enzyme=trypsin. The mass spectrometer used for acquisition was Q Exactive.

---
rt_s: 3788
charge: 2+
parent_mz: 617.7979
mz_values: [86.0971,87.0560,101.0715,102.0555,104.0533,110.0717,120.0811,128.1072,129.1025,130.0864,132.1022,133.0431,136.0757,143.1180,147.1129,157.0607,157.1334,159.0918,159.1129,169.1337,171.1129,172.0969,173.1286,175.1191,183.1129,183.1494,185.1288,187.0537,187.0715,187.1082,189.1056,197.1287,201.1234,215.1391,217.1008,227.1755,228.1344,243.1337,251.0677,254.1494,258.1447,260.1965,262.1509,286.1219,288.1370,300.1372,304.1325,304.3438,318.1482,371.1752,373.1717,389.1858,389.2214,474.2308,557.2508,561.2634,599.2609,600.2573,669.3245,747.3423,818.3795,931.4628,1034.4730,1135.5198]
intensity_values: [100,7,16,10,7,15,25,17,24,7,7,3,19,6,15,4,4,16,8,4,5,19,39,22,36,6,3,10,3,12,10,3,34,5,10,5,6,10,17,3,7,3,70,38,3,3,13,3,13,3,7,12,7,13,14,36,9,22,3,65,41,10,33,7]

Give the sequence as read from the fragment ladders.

The precursor at m/z 617.7979, charge 2+, has a neutral mass of 1233.581 Da.

Stepping through the y ions from the C-terminus, beginning from water plus a proton (19.018):
y1 175.1191: +156.1013 = R
y2 262.1509: +87.0318 = S
y4 474.2308: +212.0799 = possibly D + P
y5 561.2634: +87.0326 = S
y6 747.3423: +186.0789 = W
y7 818.3795: +71.0372 = A
y8 931.4628: +113.0833 = L/I
y9 1034.4730: +103.0102 = C
y10 1135.5198: +101.0468 = T
Delta mass, final y ion to intact peptide (MH+): 99.07 = V

Beginning at a proton (1.007), read the b ions from the N-terminus:
b2 201.1234: +200.1161 = possibly L/I + S, or T + V
b3 304.1325: +103.0091 = C

Combined: VTCLAWS<212.0799>SR. These steps give only the mass of each gap. I and L are not distinguished.

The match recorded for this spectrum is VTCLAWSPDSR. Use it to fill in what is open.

- PD: calculated 212.080, observed 212.0799
Peptide mass: 1233.581 Da (calculated).

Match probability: 0.99
Labelled peaks: 175.1191 (y(1)) | 262.1509 (y(2)) | 474.2308 (y(4)) | 561.2634 (y(5)) | 747.3423 (y(6)) | 818.3795 (y(7)) | 931.4628 (y(8)) | 1034.4730 (y(9)) | 1135.5198 (y(10)) | 201.1234 (b(2)) | 304.1325 (b(3)) | 183.1129 (b(2)-H2O) | 286.1219 (b(3)-H2O) | 173.1286 (a(2)) | 157.1334 (internal LA-CO) | 185.1288 (internal LA) | 189.1056 (internal CL-CO) | 217.1008 (internal CL) | 288.1370 (internal CLA) | 300.1372 (internal TCL-H2O) | 318.1482 (internal TCL) | 389.1858 (internal TCLA) | 86.0971 (immonium L/I) | 159.0918 (immonium W)